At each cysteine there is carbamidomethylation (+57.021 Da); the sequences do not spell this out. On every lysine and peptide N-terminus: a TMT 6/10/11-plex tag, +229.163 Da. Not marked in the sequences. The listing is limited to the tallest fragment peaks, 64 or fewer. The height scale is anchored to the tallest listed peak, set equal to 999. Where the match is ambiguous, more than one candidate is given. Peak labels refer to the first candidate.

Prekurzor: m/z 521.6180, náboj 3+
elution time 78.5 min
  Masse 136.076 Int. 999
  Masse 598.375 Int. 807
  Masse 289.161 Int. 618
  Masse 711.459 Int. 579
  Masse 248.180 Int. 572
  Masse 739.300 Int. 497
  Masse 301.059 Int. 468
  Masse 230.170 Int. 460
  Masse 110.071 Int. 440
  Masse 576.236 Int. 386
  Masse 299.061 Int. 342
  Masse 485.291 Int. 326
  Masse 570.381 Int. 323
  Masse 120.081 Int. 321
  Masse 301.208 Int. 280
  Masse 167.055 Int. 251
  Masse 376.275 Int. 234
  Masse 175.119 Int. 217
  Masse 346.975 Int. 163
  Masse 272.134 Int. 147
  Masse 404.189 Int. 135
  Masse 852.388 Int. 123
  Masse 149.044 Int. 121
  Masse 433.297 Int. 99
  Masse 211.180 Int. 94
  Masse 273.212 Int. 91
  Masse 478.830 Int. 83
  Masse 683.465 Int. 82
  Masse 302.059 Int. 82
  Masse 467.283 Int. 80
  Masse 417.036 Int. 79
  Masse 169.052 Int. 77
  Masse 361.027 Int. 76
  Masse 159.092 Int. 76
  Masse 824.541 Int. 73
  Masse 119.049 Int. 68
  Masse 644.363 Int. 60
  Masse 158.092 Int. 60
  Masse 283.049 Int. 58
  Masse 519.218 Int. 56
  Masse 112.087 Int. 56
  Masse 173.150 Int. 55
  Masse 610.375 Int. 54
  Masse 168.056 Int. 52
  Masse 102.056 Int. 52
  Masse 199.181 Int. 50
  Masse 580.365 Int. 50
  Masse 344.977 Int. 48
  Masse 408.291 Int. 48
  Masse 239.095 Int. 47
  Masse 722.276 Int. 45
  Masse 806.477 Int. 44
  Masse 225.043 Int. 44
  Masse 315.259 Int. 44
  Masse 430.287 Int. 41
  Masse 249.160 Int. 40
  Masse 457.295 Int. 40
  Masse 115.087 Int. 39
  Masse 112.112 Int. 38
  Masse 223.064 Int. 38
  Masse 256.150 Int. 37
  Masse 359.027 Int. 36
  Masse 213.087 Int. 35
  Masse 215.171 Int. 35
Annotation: 175.12 y1, 289.16 y2, 404.19 y3, 519.22 y4, 576.24 y5, 739.30 y6, 852.39 y7, 301.21 b1, 485.29 b3, 598.38 b4, 711.46 b5, 824.54 b6, 158.09 y1-NH3, 272.13 y2-NH3, 722.28 y6-NH3, 467.28 b3-H2O, 580.37 b4-H2O, 273.21 a1, 457.30 a3, 570.38 a4, 683.47 a5, 112.09 R-NH3 immonium, 136.08 Y immonium, 230.17 cleaved tag
Potential peptides: {"APSLLIYGDDNR": "99%"}
Modifications: only the fixed ones
Theoretical neutral mass: 1561.8303 Da
Error: +1.2 ppm
Bonds covered: 10 of 11
Neutral mass: 1561.832 Da
Order taken from the database: P2-S3

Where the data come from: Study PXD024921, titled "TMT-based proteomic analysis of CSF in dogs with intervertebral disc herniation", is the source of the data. The sample derives from Canis lupus familiaris. Experimental condition: material: cerebrospinal fluid; multiplexed groups: intervertebral disc herniation and healthy control, with pooled internal standard. Proteins were digested with trypsin. MS/MS acquired on Q Exactive Plus.